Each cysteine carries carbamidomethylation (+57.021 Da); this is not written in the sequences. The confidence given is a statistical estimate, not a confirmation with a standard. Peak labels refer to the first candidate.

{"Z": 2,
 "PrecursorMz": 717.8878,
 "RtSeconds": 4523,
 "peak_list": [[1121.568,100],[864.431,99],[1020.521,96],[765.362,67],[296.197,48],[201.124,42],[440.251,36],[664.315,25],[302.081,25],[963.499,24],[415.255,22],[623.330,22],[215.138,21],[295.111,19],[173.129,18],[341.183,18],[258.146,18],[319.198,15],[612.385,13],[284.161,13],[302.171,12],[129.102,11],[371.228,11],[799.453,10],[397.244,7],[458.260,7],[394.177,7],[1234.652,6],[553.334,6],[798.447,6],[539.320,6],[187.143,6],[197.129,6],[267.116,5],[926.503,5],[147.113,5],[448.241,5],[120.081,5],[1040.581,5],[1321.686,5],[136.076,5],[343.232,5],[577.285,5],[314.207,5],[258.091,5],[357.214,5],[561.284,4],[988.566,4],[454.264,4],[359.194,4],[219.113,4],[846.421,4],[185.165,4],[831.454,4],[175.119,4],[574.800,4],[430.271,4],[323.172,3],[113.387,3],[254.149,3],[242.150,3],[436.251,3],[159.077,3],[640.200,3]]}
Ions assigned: y1 (147.113) | y3 (319.198) | y4 (448.241) | y5 (577.285) | y6 (664.315) | y7 (765.362) | y8 (864.431) | y9 (963.499) | y10 (1020.521) | y11 (1121.568) | y11^2 (561.284) | y12 (1234.652) | y13 (1321.686) | b2 (201.124) | b3 (314.207) | b4 (415.255) | y1-18 (129.102) | y3-17 (302.171) | y8-18 (846.421) | b3-18 (296.197) | b4-18 (397.244) | b5-18 (454.264) | b6-18 (553.334) | a2 (173.129) | int TG (159.077) | int IT-28 (187.143) | int IT-18 (197.129) | int IT (215.138) | int TGV (258.146) | int TGVV (357.214) | int SITG (359.194) | int ITGV (371.228)
Leading candidate: LSITGVVTSEETAK - very high
PTMs: none | Monoisotopic mass: 1433.7613 Da | Precursor error: -0.2 ppm | Backbone bonds with an ion: 12 of 13 | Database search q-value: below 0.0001 | Protein: Ribose-5-phosphate isomerase A (rpiA, A0A3Q8C8V6) | Protein positions: 48-61 | Precursor neutral mass: 1433.761 Da | Order not shown by the fragments: T12-A13

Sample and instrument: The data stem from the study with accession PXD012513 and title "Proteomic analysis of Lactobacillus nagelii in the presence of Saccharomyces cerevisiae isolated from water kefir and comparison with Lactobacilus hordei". Recorded for this sample: organism: Liquorilactobacillus hordei; strain: TMW 1.1822; material: whole culture cells; treatment: none (single culture); time: 10 hour; medium: water kefir medium. Cleavage enzyme: trypsin. Data were collected with HCD fragmentation on Q Exactive HF.